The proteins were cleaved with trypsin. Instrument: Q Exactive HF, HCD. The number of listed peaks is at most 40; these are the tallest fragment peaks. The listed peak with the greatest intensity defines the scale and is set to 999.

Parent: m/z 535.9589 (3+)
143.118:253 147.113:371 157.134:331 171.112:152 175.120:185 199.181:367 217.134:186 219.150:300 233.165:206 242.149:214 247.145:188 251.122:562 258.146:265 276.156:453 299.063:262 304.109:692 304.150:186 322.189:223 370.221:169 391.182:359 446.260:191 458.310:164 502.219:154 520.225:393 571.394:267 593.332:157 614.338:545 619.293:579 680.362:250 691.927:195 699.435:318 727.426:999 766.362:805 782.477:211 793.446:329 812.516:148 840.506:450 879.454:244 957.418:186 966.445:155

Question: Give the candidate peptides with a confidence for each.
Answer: VNRPFLLFVEDEK (prob. 99%)

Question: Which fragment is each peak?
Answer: 727.426 b6 | 766.362 y6 | 619.293 y5 | 614.338 b5 | 276.156 y2 | 840.506 b7 | 520.225 y4 | 147.113 y1 | 391.182 y3 | 699.435 a6 | 219.150 int FV-CO | 258.146 y2-H2O | 879.454 y7 | 247.145 int FV | 370.221 b3 | 502.219 y4-H2O | 812.516 a7

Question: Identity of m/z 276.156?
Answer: m/z 276.156 is assigned as y2, that is, the last 2 residues (EK), charge 1+.

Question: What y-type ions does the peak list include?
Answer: y1, y2, y3, y4, y5, y6 and y7.

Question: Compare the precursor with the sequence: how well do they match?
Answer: The deviation from the calculated m/z of 535.9594 is -0.9 ppm.